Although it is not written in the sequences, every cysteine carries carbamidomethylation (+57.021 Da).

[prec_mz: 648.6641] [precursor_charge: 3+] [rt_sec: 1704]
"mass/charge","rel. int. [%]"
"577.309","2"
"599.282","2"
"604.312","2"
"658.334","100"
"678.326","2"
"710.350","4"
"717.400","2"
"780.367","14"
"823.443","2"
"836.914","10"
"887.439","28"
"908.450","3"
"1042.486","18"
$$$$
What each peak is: int(PRTED) 599.282; y5 604.312; y11++ 658.334; y6 717.400; y13++ 780.367; y14++ 836.914; y15++ 887.439
Rank 1: GITLEDPRTEDLSQDVR
ID confidence: 0.90
PTMs: none
Precursor error: +5.6 ppm
Intensity explained: 84%
Bonds covered: 6 of 16
Order not fixed by the main ion series: G1-I2, E5-D6, P7-D11, S13-R17

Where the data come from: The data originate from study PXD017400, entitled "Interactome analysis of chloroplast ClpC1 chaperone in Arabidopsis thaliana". Source species: Arabidopsis thaliana. Recorded for this sample: material: rosette leaf, StrepTactin affinity eluate. Digested with trypsin. The peptides were measured on Q Exactive.